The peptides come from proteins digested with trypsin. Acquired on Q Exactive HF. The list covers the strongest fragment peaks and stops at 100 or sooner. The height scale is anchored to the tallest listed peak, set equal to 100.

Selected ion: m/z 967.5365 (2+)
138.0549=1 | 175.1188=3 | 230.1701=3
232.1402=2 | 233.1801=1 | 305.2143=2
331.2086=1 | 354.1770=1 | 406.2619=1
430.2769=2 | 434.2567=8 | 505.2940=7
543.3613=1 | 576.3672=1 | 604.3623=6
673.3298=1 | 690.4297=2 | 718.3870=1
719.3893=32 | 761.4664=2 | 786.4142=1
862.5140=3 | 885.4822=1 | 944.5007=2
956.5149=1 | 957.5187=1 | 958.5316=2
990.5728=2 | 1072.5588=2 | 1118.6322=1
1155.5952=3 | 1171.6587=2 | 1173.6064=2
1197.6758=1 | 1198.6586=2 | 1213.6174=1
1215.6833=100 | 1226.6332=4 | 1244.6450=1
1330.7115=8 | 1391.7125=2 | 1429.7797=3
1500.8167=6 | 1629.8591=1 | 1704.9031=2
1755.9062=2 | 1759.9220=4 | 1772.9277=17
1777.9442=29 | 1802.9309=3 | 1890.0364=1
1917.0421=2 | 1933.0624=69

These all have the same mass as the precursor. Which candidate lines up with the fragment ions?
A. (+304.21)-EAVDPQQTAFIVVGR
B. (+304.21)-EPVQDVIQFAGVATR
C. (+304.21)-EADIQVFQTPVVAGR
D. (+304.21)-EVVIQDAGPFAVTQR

Choose A, (+304.21)-EAVDPQQTAFIVVGR. b and y ions matched: 23 for A, 4 for B, 7 for C and 4 for D.

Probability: 99%
Explained peaks: {"y1": 175.12, "y2": 232.14, "y3": 331.21, "y4": 430.28, "y5": 543.36, "y6": 690.43, "y7": 761.47, "y8": 862.51, "y9": 990.57, "y10": 1118.63, "y11": 1215.68, "y12": 1330.71, "y13": 1429.78, "y14": 1500.82, "b1": 434.26, "b2": 505.29, "b3": 604.36, "b4": 719.39, "b6": 944.50, "b7": 1072.56, "b8": 1173.61, "b9": 1244.65, "b10": 1391.71, "y11-H2O": 1197.68, "y11-NH3": 1198.66, "b8-H2O": 1155.60, "b9-H2O": 1226.63, "a1": 406.26, "a3": 576.37, "prec-H2O(2+)": 958.53, "PQQ internal": 354.18, "PQQTAF internal": 673.33, "tag ion": 305.21}